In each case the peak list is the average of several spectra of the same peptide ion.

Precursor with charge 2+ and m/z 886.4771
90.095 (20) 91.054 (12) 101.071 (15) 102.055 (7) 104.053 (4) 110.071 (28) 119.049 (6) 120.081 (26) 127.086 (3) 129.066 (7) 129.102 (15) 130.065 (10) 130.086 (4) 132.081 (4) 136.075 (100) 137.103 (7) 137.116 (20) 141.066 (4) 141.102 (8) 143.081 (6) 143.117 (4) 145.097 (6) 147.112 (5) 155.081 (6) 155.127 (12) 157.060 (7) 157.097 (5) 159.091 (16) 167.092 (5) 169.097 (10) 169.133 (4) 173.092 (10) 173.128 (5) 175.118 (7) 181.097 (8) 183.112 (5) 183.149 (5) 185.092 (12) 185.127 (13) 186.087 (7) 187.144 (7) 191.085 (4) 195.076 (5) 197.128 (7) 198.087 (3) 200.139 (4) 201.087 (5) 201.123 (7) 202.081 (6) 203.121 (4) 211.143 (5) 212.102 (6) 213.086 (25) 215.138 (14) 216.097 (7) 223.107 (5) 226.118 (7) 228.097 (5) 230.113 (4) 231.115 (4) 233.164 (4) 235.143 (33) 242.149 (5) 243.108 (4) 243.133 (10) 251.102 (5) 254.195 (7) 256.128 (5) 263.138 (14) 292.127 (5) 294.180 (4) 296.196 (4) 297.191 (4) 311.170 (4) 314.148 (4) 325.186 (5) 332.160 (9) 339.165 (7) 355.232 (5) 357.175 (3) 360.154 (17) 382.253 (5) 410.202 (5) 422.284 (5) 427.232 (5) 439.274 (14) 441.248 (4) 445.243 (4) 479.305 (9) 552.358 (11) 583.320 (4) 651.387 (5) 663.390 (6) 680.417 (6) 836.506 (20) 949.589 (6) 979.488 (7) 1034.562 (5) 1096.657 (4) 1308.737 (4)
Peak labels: 101.071 [imm. Q], 120.081 [imm. F], 136.075 [imm. Y], 137.116 [y1-H2O], 155.127 [y1], 186.087 [internal GGA], 235.143 [a2], 254.195 [y2], 263.138 [b2], 332.160 [b3-H2O], 360.154 [internal PDF], 382.253 [y4], 439.274 [y5], 552.358 [y6], 663.390 [y7-NH3], 680.417 [y7], 836.506 [y9], 949.589 [y10], 1096.657 [y11], 1308.737 [y13]
Peptide candidates: {"VYSNPDFIGVQLGGAVK(+8)": 0.99}
Mods: a heavy SILAC label on K17
Matched intensity: 38%
Backbone bonds with an ion: 11 of 16
From protein: Glycerol-3-phosphate dehydrogenase [NAD(P)+] (gpsA, P0A6S7)
Species: Escherichia coli
Order taken from the database: V1-Y2, S3-N4, P5-D6, G9-V10, G14-A15

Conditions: Taxonomy: Escherichia coli. Fragmented by HCD.